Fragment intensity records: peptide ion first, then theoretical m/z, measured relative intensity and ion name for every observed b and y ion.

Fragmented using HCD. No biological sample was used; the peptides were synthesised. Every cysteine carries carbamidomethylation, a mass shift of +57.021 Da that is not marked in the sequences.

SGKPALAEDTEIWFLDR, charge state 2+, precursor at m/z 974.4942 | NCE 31
-----
175.119/0.37 <y1>
273.156/0.21 <b3>
290.146/0.07 <y2>
370.208/0.13 <b4>
403.230/0.10 <y3>
441.246/0.15 <b5>
550.298/0.18 <y4>
554.330/0.27 <b6>
625.367/0.13 <b7>
736.378/0.26 <y5>
754.409/0.05 <b8>
829.925/0.04 <b15(2+)>
838.420/0.26 <y14(2+)>
849.462/0.21 <y6>
869.436/0.07 <b9>
902.467/0.14 <y15(2+)>
978.504/0.15 <y7>
1079.552/0.41 <y8>
1194.579/0.38 <y9>
1212.611/0.05 <b12>
1323.622/0.57 <y10>
1394.659/1.00 <y11>
1507.743/0.38 <y12>
1578.780/0.23 <y13>
1675.833/0.96 <y14>
-----

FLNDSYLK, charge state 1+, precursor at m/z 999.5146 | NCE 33
-----
147.113/0.54 <y1>
260.197/0.69 <y2>
261.160/0.69 <b2>
375.203/0.29 <b3>
423.260/0.66 <y3>
490.230/0.57 <b4>
510.292/1.00 <y4>
577.262/0.50 <b5>
625.319/0.41 <y5>
739.362/0.59 <y6>
740.325/0.16 <b6>
852.446/0.21 <y7>
853.409/0.17 <b7>
-----

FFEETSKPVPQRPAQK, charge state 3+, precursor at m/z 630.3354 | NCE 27
-----
147.113/0.05 <y1>
295.144/0.32 <b2>
412.741/0.14 <y7(2+)>
424.187/0.07 <b3>
443.261/0.02 <y4>
510.801/0.09 <y9(2+)>
553.229/0.05 <b4>
574.849/0.05 <y10(2+)>
618.365/0.09 <y11(2+)>
668.888/0.23 <y12(2+)>
733.410/0.34 <y13(2+)>
797.931/1.00 <y14(2+)>
824.474/0.20 <y7>
871.465/0.18 <y15(2+)>
871.947/0.23 <b15(2+)>
1020.595/0.14 <y9>
-----

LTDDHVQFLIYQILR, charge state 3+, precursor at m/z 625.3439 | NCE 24
-----
175.119/0.05 <y1>
215.139/0.07 <b2>
265.176/0.02 <y4(2+)>
288.203/0.07 <y2>
346.708/0.18 <y5(2+)>
401.287/0.18 <y3>
403.250/0.09 <y6(2+)>
405.193/0.06 <b7(2+)>
459.792/0.02 <y7(2+)>
478.727/0.22 <b8(2+)>
529.346/0.33 <y4>
535.269/0.26 <b9(2+)>
582.252/0.02 <b5>
591.811/0.08 <b10(2+)>
673.343/0.02 <b11(2+)>
681.320/0.05 <b6>
692.409/1.00 <y5>
715.419/0.01 <y11(2+)>
737.372/0.03 <b12(2+)>
772.933/0.02 <y12(2+)>
805.493/0.64 <y6>
809.379/0.11 <b7>
830.446/0.25 <y13(2+)>
880.970/0.30 <y14(2+)>
918.577/0.09 <y7>
956.447/0.44 <b8>
1065.646/0.06 <y8>
1069.531/0.48 <b9>
1182.615/0.20 <b10>
1193.704/0.02 <y9>
-----

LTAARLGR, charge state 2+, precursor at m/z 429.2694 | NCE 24
-----
175.119/1.00 <y1>
215.139/0.84 <b2>
232.140/0.14 <y2>
286.685/0.10 <y5(2+)>
322.204/0.45 <y6(2+)>
345.224/0.35 <y3>
372.727/0.51 <y7(2+)>
513.314/0.20 <b5>
643.400/0.41 <y6>
683.420/0.55 <b7>
744.448/0.12 <y7>
-----

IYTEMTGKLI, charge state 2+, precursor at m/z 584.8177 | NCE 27
-----
132.102/0.22 <y1>
245.186/0.13 <y2>
277.155/0.46 <b2>
378.202/0.05 <b3>
430.302/0.09 <y4>
462.728/0.07 <b8(2+)>
519.270/0.22 <b9(2+)>
528.276/0.07 <y9(2+)>
531.350/0.16 <y5>
662.391/0.26 <y6>
791.433/0.20 <y7>
892.481/1.00 <y8>
924.450/0.16 <b8>
1037.534/0.26 <b9>
1055.544/0.22 <y9>
-----

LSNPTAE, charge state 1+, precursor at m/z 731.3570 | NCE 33
-----
148.060/0.04 <y1>
201.123/0.04 <b2>
219.098/0.10 <y2>
315.166/0.09 <b3>
320.145/0.09 <y3>
417.198/1.00 <y4>
531.241/0.10 <y5>
584.304/0.03 <b6>
-----

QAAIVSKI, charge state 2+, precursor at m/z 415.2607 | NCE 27
-----
132.102/0.21 <y1>
200.103/0.17 <b2>
260.197/0.32 <y2>
271.140/0.12 <b3>
280.194/0.10 <y5(2+)>
315.713/0.02 <y6(2+)>
347.229/0.57 <y3>
349.713/0.32 <b7(2+)>
384.224/0.04 <b4>
446.297/1.00 <y4>
483.293/0.02 <b5>
559.381/0.24 <y5>
570.325/0.02 <b6>
630.419/0.31 <y6>
698.420/0.08 <b7>
701.456/0.09 <y7>
-----

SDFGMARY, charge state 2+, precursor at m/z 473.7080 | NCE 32
-----
182.081/0.21 <y1>
203.066/0.19 <b2>
338.182/0.04 <y2>
350.135/0.06 <b3>
372.679/0.03 <y6(2+)>
409.219/0.20 <y3>
540.260/0.27 <y4>
597.281/1.00 <y5>
744.350/0.55 <y6>
859.377/0.07 <y7>
-----

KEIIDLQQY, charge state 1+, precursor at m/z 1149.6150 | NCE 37
-----
182.081/0.16 <y1>
258.145/0.59 <b2>
310.140/0.08 <y2>
371.229/1.00 <b3>
484.313/0.53 <b4>
599.340/0.71 <b5>
712.424/0.17 <b6>
840.483/0.06 <b7>
968.541/0.02 <b8>
-----

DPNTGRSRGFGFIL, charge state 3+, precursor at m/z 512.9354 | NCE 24
-----
132.102/0.35 <y1>
245.186/0.05 <y2>
573.276/0.07 <b11(2+)>
605.838/0.02 <y11(2+)>
646.810/1.00 <b12(2+)>
662.860/0.05 <y12(2+)>
703.352/0.99 <b13(2+)>
-----

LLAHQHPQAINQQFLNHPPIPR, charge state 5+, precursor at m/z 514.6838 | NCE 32
-----
175.119/0.06 <y1>
227.175/0.10 <b2>
241.658/0.02 <y4(2+)>
272.172/0.13 <y2>
290.184/0.24 <y5(2+)>
298.213/0.02 <b3>
309.172/0.02 <b8(3+)>
332.851/0.03 <b9(3+)>
358.714/0.13 <y6(2+)>
364.210/0.01 <y9(3+)>
385.256/0.01 <y3>
399.224/0.02 <b7(2+)>
408.560/0.01 <b11(3+)>
415.735/0.16 <y7(2+)>
435.271/0.03 <b4>
451.246/0.04 <b12(3+)>
463.254/0.27 <b8(2+)>
472.277/0.26 <y8(2+)>
482.309/0.20 <y4>
498.772/0.77 <b9(2+)>
525.291/0.02 <y13(3+)>
545.811/0.49 <y9(2+)>
555.314/0.26 <b10(2+)>
579.361/1.00 <y5>
609.841/0.04 <y10(2+)>
612.336/0.30 <b11(2+)>
664.350/0.02 <b17(3+)>
676.365/0.12 <b12(2+)>
700.389/0.15 <b6>
716.420/0.07 <y6>
740.394/0.03 <b13(2+)>
797.442/0.01 <b7>
819.440/0.01 <y21(3+)>
830.463/0.05 <y7>
925.500/0.01 <b8>
943.547/0.01 <y8>
996.537/0.02 <b9>
1109.621/0.02 <b10>
-----

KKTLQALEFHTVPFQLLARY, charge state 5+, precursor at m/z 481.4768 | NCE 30
-----
129.102/0.13 <b2(2+)>
182.081/0.27 <y1>
257.197/0.01 <b2>
261.655/0.05 <y4(2+)>
318.197/0.02 <y5(2+)>
338.182/0.03 <y2>
392.258/0.01 <b7(2+)>
399.564/0.02 <b10(3+)>
409.219/0.54 <y3>
433.247/0.14 <b11(3+)>
456.779/0.02 <b8(2+)>
466.270/0.41 <b12(3+)>
498.621/0.08 <b13(3+)>
522.303/0.75 <y4>
547.643/0.02 <b14(3+)>
590.330/0.02 <b15(3+)>
598.843/0.04 <b10(2+)>
635.388/0.49 <y5>
649.367/0.12 <b11(2+)>
698.901/1.00 <b12(2+)>
746.409/0.10 <y12(2+)>
747.427/0.11 <b13(2+)>
763.446/0.03 <y6>
820.962/0.17 <b14(2+)>
884.991/0.07 <b15(2+)>
-----